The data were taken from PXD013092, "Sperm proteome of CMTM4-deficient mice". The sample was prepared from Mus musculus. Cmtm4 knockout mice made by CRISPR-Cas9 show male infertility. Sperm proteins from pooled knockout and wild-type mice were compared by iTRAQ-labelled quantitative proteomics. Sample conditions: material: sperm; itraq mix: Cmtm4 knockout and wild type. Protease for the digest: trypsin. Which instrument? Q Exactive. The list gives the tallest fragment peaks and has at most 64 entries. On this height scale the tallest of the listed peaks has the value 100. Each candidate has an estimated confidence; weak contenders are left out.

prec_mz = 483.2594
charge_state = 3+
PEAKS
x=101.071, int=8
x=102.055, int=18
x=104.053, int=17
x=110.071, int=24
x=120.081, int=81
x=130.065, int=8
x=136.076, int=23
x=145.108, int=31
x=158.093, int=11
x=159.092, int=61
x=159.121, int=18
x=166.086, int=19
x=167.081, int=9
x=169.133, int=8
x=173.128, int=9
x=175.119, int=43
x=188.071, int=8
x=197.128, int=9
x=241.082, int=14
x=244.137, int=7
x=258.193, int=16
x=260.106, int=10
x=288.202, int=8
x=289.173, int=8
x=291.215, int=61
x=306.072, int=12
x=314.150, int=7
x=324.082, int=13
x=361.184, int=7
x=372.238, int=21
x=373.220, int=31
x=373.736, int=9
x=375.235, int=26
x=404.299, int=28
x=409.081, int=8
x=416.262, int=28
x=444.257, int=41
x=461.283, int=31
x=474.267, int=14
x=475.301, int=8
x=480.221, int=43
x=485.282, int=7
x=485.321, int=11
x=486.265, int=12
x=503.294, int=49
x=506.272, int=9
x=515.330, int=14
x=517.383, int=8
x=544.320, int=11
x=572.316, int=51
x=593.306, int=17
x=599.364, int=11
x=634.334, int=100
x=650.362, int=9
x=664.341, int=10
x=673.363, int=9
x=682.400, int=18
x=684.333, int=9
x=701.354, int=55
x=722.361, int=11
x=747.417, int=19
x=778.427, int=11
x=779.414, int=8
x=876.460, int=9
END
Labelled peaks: 101.07 [imm. Q], 102.06 [imm. E], 104.05 [imm. M], 145.11 [intact tag], 158.09 [y1-NH3], 175.12 [y1], 258.19 [b1], 260.11 [int MQ], 288.20 [y2], 373.22 [b2], 375.24 [y3], 416.26 [a3], 444.26 [b3], 485.28 [y4-H2O], 486.27 [y4-NH3], 503.29 [y4], 544.32 [a4], 572.32 [b4], 634.33 [y5], 673.36 [a5], 684.33 [b5-NH3], 701.35 [b5], 747.42 [y6], 876.46 [y7]
Possible identities:
#1 [+144.1021]-IDAQEIMQSLR (0.99)
Theoretical neutral mass: 1446.7622 Da; Precursor error: -4.1 ppm; Matched intensity: 47%; Cleavages seen: 10 of 10